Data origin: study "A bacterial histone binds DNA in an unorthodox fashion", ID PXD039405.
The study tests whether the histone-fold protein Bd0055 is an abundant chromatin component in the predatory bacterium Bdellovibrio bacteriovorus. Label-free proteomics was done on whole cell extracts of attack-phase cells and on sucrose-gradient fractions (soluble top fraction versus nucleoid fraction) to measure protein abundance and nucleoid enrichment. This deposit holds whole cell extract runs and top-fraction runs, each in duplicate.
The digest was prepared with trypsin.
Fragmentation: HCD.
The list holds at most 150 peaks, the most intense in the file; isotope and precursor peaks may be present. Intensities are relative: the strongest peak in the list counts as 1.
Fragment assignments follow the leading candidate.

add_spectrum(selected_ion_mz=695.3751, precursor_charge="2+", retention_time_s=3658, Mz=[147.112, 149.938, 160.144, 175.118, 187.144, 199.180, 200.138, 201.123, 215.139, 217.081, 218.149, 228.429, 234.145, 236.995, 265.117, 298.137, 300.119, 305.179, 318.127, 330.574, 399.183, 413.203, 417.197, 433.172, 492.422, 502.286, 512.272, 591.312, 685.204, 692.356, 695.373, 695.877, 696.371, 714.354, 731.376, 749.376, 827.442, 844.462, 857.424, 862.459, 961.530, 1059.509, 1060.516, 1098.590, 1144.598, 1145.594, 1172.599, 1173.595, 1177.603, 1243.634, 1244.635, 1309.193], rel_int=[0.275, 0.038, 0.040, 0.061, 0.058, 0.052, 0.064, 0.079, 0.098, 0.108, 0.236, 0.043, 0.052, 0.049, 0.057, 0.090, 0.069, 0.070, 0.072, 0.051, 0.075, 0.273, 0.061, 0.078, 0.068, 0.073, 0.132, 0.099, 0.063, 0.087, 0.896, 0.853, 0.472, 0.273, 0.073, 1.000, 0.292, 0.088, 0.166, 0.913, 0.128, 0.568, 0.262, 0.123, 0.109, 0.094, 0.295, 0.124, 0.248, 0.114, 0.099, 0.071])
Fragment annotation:
- y1 +K, 147.112
- y2 +A, 218.149
- y10, 1177.603
- b7, 857.424
- b9 +MA, 1059.509
- b10 +L, 1172.599
- b11 +A, 1243.634
- y2-H2O, 200.138
- y2-NH3, 201.123
- a10, 1144.598
- p(2+), 695.373
- p(2+) M+1, 695.877
- b9 M+1, 1060.516
- a10 M+1, 1145.594
- b10 M+1, 1173.595
- b11 M+1, 1244.635
Putative IDs:
- VLTREEEMALAK (prob. 0.90)
Modified residues: none
Bond coverage: 5 of 11
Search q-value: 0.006
Protein match: RNA polymerase sigma factor (B9G79_02865, A0A1Z3N533)
Taxon: Bdellovibrio bacteriovorus
Measured neutral mass: 1388.736 Da